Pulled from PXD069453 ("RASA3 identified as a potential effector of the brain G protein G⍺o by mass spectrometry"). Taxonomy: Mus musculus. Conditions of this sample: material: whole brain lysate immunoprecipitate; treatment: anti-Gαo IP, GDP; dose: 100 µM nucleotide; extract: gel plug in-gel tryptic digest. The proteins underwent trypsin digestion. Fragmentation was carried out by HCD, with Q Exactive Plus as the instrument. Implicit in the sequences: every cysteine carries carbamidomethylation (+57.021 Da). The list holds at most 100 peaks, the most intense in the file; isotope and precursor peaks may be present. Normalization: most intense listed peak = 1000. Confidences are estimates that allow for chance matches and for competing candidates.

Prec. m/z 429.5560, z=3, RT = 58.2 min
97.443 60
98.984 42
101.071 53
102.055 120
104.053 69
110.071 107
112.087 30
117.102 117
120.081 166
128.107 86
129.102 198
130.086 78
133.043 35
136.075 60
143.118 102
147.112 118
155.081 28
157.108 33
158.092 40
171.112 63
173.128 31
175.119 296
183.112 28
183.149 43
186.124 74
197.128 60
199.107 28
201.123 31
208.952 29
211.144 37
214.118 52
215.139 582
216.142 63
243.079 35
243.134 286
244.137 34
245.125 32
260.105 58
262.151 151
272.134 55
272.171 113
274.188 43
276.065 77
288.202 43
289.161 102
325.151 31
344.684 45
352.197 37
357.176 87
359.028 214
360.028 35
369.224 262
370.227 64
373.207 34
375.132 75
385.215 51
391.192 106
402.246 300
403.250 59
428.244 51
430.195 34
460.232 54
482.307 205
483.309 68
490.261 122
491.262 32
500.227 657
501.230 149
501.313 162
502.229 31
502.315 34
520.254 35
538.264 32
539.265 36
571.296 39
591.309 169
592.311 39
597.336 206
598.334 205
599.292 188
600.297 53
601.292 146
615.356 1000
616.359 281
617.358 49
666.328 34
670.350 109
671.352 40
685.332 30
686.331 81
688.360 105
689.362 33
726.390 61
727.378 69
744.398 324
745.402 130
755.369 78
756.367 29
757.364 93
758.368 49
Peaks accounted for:
175.119	y1
262.151	y2
391.192	y3
490.261	y4
591.309	y5
688.360	y6
344.684	y6 2+
500.227	b4
599.292	b5
157.108	y1-H2O
158.092	y1-NH3
245.125	y2-NH3
670.350	y6-H2O
385.215	y7-H2O 2+
102.055	imm. E
104.053	imm. M
112.087	imm. R-NH3
491.262	y4 M+1
501.230	b4 M+1
502.229	b4 M+2
592.311	y5 M+1
600.297	b5 M+1
671.352	y6-H2O M+1
689.362	y6 M+1
Candidate: RPMDVPTVESR
Est. probability: 99%
Modified residues: none
Molecular formula: C53H91N17O18S
Intensity explained: 25%
Bond coverage: 7 of 10
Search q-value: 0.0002
Protein match: Capping protein-inhibiting regulator of actin dynamics (Cracd, Q5PR69)
Likely co-fragmented peptide: LENVLNR [z=2] - b2 243.134, y2 289.161, b3 357.176, y3 402.246, y4 501.313, y5 615.356, y6 744.398